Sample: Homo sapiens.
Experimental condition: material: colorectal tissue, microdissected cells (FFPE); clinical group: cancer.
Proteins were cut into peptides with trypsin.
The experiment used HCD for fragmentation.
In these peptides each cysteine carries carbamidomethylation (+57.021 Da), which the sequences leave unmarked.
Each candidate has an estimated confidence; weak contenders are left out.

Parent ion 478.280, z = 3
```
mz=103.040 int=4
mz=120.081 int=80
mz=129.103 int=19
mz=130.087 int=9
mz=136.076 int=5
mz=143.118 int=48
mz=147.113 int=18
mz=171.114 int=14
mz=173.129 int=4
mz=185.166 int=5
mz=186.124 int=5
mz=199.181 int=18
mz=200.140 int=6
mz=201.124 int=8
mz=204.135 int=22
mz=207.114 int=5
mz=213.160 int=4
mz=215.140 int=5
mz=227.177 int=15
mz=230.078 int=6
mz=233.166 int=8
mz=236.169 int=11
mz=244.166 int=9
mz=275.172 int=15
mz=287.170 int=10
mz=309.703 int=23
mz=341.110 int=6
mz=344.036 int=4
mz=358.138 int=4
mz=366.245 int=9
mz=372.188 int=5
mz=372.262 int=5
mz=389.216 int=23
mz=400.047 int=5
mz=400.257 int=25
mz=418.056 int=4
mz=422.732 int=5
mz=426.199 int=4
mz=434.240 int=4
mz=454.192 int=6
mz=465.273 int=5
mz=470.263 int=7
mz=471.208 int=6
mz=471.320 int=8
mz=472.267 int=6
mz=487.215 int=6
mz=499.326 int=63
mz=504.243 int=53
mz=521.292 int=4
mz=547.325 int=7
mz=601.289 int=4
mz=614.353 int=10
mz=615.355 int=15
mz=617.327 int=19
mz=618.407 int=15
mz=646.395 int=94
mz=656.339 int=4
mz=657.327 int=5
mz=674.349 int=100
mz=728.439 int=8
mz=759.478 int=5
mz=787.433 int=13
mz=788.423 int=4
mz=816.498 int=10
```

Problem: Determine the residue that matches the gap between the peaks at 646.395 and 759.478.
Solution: The two peaks differ by 113.083; this matches leucine or isoleucine (L/I), residue mass 113.084.

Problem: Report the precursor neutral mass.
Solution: Result 1431.818 Da; calc: (m/z − 1.00728) × 3.

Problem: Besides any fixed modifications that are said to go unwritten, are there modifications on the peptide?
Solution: Nope.

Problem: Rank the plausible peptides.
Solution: TGKLVFLGLDNAGK
Chance of being right: 99%

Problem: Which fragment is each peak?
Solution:
120.081: imm(F)
129.103: y1-H2O
130.087: y1-NH3
143.118: int. LG-CO
147.113: y1
171.114: int. LG
185.166: int. LV-CO
186.124: y2-H2O
204.135: y2
213.160: int. LV
230.078: int. DN
275.172: y3
287.170: b3
358.138: int. DNAG
372.188: y4-NH3
372.262: a4
389.216: y4
400.257: b4
487.215: y5-NH3
499.326: b5
504.243: y5
615.355: b12++
617.327: y6
646.395: b6
656.339: y7-H2O
657.327: y7-NH3
674.349: y7
759.478: b7
787.433: y8
816.498: b8

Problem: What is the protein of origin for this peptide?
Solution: Small COPII coat GTPase SAR1B (SAR1B, Q9Y6B6), residues 25 to 38.

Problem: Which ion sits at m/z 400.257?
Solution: The signal at m/z 400.257 is annotated b4: the first 4 residues (TGKL), charge 1+.

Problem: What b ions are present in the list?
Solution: b3, b4, b5, b6, b7, b8 and b12.

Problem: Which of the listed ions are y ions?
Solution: y1, y2, y3, y4, y5, y6, y7 and y8.